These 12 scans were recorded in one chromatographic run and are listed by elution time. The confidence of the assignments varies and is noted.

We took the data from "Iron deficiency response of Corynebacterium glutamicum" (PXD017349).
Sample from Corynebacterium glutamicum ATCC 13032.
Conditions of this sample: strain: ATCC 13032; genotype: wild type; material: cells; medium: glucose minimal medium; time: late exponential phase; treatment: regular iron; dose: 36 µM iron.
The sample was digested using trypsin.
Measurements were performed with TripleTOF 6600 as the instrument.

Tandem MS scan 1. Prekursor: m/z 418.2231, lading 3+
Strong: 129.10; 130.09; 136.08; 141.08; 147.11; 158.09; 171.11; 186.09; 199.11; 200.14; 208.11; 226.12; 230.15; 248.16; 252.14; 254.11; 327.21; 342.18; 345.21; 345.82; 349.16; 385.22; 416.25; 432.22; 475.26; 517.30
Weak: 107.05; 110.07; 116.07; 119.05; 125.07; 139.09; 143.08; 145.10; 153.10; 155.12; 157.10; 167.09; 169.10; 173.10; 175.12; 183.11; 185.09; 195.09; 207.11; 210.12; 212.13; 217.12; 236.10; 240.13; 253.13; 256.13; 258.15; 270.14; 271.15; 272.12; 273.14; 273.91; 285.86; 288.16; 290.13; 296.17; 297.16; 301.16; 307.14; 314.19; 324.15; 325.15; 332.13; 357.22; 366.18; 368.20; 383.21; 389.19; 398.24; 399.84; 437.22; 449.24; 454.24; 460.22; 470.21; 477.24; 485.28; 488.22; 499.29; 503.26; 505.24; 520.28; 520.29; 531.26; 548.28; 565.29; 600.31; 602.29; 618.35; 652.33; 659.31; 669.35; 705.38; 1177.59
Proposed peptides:
1) AKNAYSTTAPTK, 0.99
Ions assigned:
ion	m/z
y3+	345.21
imm Y	136.08
y1-H2O+	129.10
y2+	248.16
y1+	147.11
y4+	416.25
int. PT-CO	171.11
int. TAP-H2O	252.14
y1-NH3+	130.09
int. PT	199.11
y5+	517.30
y3-H2O+	327.21
int. NA-CO	158.09
y2-H2O+	230.15
b2+	200.14
int. NA	186.09
b4+	385.22
y6+	618.35
a5+	520.29
b3-NH3+	297.16
b3+	314.19
y7+	705.38
y4-H2O+	398.24
int. AP	169.10
b5+	548.28
y6-NH3++	301.16
y2-NH3++	116.07
b3-H2O+	296.17
a4+	357.22
b10++	503.26
b4-NH3+	368.20
y5-H2O+	499.29
b2-NH3+	183.11
int. TAP	270.14
int. KNAY	477.24
b5-NH3+	531.26

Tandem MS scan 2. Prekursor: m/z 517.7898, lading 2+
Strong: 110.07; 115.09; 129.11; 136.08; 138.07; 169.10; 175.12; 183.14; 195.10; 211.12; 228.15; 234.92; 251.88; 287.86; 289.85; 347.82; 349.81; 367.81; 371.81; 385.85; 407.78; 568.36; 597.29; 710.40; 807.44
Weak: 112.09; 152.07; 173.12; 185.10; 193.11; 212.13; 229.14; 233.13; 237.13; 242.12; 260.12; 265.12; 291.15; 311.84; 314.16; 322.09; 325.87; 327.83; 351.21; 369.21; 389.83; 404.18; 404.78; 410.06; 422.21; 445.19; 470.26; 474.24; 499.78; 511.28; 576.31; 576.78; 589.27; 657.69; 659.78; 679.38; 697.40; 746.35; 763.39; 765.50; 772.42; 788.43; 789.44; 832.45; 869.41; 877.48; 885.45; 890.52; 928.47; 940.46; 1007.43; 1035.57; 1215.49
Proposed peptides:
1) ARPISATYR, 0.90
Ions assigned:
ion	m/z
b2-NH3+	211.12
y7+	807.44
imm Y	136.08
y5+	597.29
y1+	175.12
b2+	228.15
int. PISAT	470.26
int. SAT	260.12
y7-H2O+	789.44
int. PISA	369.21
b7+	697.40
y3-NH3+	422.21
b7-H2O+	679.38

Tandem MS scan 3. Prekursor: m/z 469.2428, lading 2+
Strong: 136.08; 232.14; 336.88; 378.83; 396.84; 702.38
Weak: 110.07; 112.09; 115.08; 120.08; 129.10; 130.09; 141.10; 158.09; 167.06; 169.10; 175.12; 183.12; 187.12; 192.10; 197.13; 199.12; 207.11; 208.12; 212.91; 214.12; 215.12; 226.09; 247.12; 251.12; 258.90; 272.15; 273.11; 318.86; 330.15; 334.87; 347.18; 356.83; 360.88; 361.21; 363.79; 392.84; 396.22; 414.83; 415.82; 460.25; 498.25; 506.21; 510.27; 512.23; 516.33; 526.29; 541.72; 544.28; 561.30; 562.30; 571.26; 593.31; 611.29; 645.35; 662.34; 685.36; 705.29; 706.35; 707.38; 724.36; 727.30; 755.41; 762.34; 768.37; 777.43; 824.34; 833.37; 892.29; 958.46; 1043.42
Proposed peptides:
1) GGVYTLDGR, 0.99
Ions assigned:
ion	m/z
y2+	232.14
imm Y	136.08
y6+	724.36
y5+	561.30
y2-NH3+	215.12
y3-NH3+	330.15
y1-NH3+	158.09
y4+	460.25
y1+	175.12
imm R-NH3	112.09
b3+	214.12
y5-H2O++	272.15
y5-NH3+	544.28
b7+	706.35

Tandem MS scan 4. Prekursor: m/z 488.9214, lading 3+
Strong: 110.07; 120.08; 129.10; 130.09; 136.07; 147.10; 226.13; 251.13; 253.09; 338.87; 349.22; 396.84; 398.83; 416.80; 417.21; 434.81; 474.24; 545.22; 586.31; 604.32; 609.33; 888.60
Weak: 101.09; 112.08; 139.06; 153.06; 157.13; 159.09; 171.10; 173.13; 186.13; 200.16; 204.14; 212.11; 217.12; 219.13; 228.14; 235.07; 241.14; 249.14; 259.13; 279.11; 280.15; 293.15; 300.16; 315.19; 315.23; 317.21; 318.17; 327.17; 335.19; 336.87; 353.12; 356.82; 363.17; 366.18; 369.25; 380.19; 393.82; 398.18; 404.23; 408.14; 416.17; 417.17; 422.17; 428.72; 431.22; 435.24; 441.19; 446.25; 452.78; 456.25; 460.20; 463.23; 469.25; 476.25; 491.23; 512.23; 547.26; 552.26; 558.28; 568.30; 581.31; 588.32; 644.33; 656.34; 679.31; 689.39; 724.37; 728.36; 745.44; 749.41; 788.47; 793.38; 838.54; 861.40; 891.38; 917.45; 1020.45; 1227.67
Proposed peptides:
1) KGSAFLHDYELGK, 0.90
Ions assigned:
ion	m/z
y1-H2O+	129.10
imm H	110.07
imm F	120.08
y5+	609.33
b5-NH3+	474.24
b2+	186.13
b4-NH3+	327.17
y3+	317.21
y2+	204.14
b8++	428.72
y7+	861.40
b7-NH3+	724.37

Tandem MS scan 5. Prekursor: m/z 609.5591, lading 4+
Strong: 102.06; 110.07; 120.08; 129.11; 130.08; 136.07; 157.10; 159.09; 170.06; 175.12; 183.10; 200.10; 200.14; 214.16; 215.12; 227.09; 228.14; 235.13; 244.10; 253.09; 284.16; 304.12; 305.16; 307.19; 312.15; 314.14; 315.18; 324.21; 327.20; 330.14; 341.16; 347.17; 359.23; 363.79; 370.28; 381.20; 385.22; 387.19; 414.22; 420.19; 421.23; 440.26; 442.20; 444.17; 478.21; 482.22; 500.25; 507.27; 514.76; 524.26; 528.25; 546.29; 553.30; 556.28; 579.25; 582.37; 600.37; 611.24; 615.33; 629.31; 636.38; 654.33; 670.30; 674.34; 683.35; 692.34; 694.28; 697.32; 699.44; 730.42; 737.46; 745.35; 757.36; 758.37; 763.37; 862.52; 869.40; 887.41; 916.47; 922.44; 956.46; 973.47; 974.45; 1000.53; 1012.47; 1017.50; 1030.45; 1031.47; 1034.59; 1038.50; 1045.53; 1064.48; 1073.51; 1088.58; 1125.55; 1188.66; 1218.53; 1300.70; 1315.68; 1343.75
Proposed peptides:
1) KLGVTTVYVTHDQTEALTMGDR, 0.90
Ions assigned:
ion	m/z
y1+	175.12
y4+	478.21
y3+	347.17
imm Y	136.07
imm H	110.07
y7+	763.37
b6+	600.37
b7+	699.44
imm E	102.06
b6-H2O+	582.37
y3-NH3+	330.14
y6-H2O+	674.34
y6+	692.34

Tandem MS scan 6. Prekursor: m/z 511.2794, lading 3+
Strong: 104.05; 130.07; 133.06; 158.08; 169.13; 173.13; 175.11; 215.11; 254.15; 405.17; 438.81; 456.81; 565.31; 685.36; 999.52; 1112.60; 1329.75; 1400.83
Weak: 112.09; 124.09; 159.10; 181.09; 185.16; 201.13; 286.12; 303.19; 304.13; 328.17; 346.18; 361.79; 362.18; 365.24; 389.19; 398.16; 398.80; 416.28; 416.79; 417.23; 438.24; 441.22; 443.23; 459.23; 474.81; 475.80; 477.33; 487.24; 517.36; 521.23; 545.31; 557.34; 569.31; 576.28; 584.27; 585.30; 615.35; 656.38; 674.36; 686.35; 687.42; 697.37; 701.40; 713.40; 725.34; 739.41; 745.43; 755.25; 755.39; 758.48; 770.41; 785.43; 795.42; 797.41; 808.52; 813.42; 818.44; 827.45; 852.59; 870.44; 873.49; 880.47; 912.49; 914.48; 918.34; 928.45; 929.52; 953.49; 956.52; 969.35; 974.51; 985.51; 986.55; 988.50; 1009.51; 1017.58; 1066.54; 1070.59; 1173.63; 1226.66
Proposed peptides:
1) MATVLSVREELAGR, 0.90
Ions assigned:
ion	m/z
y9-NH3+	999.52
imm M	104.05
y12+	1329.75
y10++	565.31
y10-NH3+	1112.60
y6+	674.36
b3-H2O+	286.12
b6-H2O+	585.30
imm R-NH3	112.09
b3+	304.13
y7-NH3+	813.42
y12-H2O++	656.38
y5+	545.31
y8+	929.52
y8-NH3+	912.49

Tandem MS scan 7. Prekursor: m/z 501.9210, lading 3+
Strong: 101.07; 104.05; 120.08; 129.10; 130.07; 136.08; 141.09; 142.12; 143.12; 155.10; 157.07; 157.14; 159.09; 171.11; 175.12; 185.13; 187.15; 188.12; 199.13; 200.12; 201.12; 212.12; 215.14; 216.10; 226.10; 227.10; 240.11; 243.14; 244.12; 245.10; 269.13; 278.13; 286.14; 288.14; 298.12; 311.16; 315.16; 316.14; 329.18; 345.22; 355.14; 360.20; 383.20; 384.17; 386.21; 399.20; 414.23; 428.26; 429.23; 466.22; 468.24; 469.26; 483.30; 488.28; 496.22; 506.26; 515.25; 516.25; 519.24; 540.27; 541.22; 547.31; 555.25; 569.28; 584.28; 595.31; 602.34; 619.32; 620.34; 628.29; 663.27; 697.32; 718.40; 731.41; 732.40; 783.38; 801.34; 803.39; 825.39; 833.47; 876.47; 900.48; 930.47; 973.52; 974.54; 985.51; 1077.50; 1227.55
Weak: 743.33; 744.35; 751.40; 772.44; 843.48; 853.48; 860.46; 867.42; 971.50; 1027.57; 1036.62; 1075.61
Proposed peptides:
1) IAEDAGASAVMALER, 0.90
Ions assigned:
ion	m/z
y1+	175.12
y5+	619.32
y4+	488.28
y6+	718.40
imm M	104.05
y9-NH3+	930.47
int. GAS	216.10
b2+	185.13
y7-H2O++	386.21
y3-H2O++	200.12
int. ASAV	329.18
b8-H2O+	697.32
b7+	628.29
y8+	876.47
b10-H2O+	867.42

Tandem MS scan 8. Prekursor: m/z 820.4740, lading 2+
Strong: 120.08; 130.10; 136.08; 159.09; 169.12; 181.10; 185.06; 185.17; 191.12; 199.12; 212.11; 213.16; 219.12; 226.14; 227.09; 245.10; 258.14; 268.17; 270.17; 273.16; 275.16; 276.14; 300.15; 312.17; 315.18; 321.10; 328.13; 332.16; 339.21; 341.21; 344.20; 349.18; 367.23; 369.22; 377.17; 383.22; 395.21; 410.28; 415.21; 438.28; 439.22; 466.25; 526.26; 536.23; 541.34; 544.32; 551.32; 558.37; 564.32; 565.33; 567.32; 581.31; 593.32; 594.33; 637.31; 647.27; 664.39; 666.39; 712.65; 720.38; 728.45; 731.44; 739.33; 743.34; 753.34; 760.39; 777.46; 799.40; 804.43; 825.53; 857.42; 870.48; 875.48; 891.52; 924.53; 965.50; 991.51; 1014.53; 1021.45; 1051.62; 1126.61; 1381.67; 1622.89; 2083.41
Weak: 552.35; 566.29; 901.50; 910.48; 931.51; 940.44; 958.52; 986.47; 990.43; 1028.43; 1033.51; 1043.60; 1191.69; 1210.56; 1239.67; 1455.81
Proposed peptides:
1) LVFAGTPEPAVVALQK, 0.90
Ions assigned:
ion	m/z
imm F	120.08
a2+	185.17
y8+	825.53
y2-NH3+	258.14
y10+	1051.62
b2+	213.16
b10-H2O+	965.50
y5-NH3+	541.34
y5+	558.37
y12-H2O+	1191.69

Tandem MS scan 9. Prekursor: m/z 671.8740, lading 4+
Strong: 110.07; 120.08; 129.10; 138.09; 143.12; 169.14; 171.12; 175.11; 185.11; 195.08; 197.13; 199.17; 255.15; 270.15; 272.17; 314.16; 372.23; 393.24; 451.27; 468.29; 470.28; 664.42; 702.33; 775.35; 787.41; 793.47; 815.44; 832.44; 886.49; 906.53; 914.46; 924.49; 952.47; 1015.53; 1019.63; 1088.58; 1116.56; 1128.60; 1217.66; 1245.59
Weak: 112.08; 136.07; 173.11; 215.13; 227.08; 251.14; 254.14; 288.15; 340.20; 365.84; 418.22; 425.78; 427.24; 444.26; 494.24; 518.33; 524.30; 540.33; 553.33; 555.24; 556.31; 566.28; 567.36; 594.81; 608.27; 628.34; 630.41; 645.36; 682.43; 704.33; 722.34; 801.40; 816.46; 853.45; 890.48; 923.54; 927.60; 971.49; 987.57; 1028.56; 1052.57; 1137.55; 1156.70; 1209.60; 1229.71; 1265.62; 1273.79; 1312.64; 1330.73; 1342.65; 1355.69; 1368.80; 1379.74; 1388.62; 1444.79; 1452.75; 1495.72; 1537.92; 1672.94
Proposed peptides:
1) GLETTLVPDRGFELHLIEPVPVPR, 0.90
Ions assigned:
ion	m/z
y6+	664.42
a2+	143.12
imm H	110.07
y8+	906.53
y4+	468.29
y2-NH3+	255.15
y9+	1019.63
y7+	793.47
y2+	272.17
y4-NH3+	451.27
imm F	120.08
y5+	567.36
y10+	1156.70

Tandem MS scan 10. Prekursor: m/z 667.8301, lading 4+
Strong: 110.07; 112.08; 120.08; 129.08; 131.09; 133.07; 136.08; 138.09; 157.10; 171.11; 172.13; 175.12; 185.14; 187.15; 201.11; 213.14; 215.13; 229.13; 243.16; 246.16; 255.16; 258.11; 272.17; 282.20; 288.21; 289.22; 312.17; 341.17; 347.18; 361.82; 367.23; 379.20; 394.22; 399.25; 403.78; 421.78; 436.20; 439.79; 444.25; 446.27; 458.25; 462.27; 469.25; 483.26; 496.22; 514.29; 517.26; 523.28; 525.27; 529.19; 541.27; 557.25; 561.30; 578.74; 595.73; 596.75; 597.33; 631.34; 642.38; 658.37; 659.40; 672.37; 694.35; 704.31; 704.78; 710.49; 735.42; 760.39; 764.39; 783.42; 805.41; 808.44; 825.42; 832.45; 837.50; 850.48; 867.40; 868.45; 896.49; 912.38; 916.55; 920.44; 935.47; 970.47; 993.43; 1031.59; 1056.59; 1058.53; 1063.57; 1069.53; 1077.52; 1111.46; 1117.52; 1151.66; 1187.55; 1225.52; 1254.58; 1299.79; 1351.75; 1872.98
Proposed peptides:
1) IALDPTPFHHDYDLLDFPDVTAR, 0.90
Ions assigned:
ion	m/z
imm F	120.08
y4+	446.27
imm H	110.07
y2-NH3+	229.13
y9++	517.26
y5+	561.30
y1+	175.12
y11++	631.34
y8+	920.44
y7+	805.41

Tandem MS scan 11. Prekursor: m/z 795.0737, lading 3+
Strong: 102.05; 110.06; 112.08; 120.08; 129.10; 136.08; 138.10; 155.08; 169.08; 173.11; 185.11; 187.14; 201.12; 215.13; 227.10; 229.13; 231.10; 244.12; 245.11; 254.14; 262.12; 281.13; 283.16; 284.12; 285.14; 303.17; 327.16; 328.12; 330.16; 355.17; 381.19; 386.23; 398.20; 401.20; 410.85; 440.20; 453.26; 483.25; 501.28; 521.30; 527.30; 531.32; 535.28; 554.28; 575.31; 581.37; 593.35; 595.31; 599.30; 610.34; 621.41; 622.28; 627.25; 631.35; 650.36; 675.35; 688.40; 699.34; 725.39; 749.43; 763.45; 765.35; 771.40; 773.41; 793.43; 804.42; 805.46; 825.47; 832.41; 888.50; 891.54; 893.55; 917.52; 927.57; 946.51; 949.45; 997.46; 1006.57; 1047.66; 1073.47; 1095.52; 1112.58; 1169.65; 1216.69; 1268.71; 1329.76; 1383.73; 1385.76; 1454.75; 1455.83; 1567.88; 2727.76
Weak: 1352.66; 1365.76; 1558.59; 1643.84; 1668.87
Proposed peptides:
1) ATEVANETLADVYDKIGFLASR, 0.99
Ions assigned:
ion	m/z
y8+	891.54
y10+	1169.65
y11+	1268.71
b2-H2O+	155.08
y7+	763.45
b3-H2O+	284.12
y6+	650.36
imm E	102.05
y9+	1006.57
imm F	120.08
b4+	401.20
imm Y	136.08
y12+	1383.73
y21+++	771.40
y5+	593.35
y13+	1454.75
y15+	1668.87

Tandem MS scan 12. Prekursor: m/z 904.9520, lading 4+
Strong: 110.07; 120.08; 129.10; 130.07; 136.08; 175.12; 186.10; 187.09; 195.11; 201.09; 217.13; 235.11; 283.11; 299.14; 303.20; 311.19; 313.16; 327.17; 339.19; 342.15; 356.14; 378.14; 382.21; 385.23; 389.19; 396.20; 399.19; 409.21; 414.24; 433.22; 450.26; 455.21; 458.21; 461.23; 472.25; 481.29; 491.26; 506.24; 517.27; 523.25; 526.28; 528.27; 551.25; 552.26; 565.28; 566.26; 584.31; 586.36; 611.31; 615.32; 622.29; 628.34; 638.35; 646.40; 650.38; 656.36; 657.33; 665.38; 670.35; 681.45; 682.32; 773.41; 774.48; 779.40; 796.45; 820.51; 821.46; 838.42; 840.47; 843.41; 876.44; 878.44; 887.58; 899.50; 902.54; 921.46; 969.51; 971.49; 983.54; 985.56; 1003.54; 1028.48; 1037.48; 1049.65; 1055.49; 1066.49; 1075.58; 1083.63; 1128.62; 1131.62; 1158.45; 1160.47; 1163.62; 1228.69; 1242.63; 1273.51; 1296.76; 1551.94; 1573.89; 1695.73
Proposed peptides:
1) LGIGPAIENGFYYDFDAAEPFTPEDLKTIEKR, 0.60
Ions assigned:
ion	m/z
imm F	120.08
y10+	1228.69
imm Y	136.08
y7+	887.58
y1+	175.12
y17-H2O++	971.49
y3-H2O+	414.24
y6+	774.48
y5+	646.40
y9+	1131.62
y11-H2O++	656.36
y8-NH3+	985.56
y11++	665.38